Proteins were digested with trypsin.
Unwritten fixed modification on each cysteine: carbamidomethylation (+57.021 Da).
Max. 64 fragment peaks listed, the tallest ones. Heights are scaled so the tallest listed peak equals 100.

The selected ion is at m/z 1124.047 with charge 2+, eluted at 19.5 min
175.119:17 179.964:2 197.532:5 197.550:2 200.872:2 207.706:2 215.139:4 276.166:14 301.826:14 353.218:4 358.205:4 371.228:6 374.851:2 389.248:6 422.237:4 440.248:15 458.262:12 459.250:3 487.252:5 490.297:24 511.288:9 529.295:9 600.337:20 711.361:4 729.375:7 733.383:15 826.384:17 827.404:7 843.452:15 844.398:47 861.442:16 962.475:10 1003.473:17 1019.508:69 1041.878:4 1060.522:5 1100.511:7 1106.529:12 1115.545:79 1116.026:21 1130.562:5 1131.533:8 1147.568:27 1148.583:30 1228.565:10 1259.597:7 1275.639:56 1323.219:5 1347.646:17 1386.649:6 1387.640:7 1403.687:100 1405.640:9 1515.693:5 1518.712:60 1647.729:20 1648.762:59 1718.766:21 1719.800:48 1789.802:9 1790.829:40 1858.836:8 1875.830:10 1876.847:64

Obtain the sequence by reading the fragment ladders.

The precursor at m/z 1124.047 with charge 2+ has a neutral mass of 2246.079 Da.

The y-ion series, read from the C-terminus, with a start of 19.018 (water plus a proton):
y1 175.119: +156.101 = R
y2 276.166: +101.047 = T
y3 389.248: +113.082 = L/I
y4 490.297: +101.049 = T
y6 733.383: +243.086 = a gap (could be D + Q, or E + N, or G + W, in either order)
y7 861.442: +128.059 = Q
y8 962.475: +101.033 = T
y9 1019.508: +57.033 = G
y10 1147.568: +128.060 = Q
y11 1275.639: +128.071 = Q
y? 1403.687: +128.048 = a gap (could be Q, or A + G, in either order)
y? 1518.712: +115.025 = D
y? 1876.847: +358.135 = a gap that this step does not resolve
Step from the last y ion to MH+: 370.24 = a gap that this step does not resolve

Reading from the N-terminal end, the b series starts at a proton (1.007):
b? 371.228: +370.221 = a gap that this step does not resolve
b? 458.262: +87.034 = S
b? 529.295: +71.033 = A
b? 600.337: +71.042 = A
b? 729.375: +129.038 = E
b? 844.398: +115.023 = D
b? 1100.511: +256.113 = possibly Q + Q
b? 1228.565: +128.054 = Q
b? 1386.649: +158.084 = a gap (could be A + S, or G + T, in either order)
b? 1858.836: +472.187 = a gap that this step does not resolve
Step from the final b ion to the whole peptide (MH+ - H2O): 370.24 = a gap that this step does not resolve

Reading, N- to C-terminus: (370.221 Da)SAAED(128.048 Da)QQGTQ(243.086 Da)TLTR (unresolved stretches are given as masses). L = Leu or Ile.

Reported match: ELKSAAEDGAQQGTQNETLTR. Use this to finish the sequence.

370.221 = ELK (calculated 370.222)
128.048 = GA (calculated 128.059)
243.086 = NE (calculated 243.086)
Whole peptide: calculated 2246.077 Da, measured 2246.079.

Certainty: 99%
What each peak is: y1 at 175.119, y2 at 276.166, y3 at 389.248, y4 at 490.297, y6 at 733.383, y7 at 861.442, y8 at 962.475, y9 at 1019.508, y10 at 1147.568, y11 at 1275.639, y13 at 1403.687, y14 at 1518.712, y15 at 1647.729, y16 at 1718.766, y17 at 1789.802, y18 at 1876.847, b3 at 371.228, b4 at 458.262, b5 at 529.295, b6 at 600.337, b7 at 729.375, b8 at 844.398, b11 at 1100.511, b12 at 1228.565, b14 at 1386.649, b18 at 1858.836, b3-H2O at 353.218, b4-H2O at 440.248, b5-H2O at 511.288, b7-H2O at 711.361, b8-H2O at 826.384, a2 at 215.139, precursor-NH3++ at 1115.545, internal KSAA at 358.205, b14 isotope at 1387.640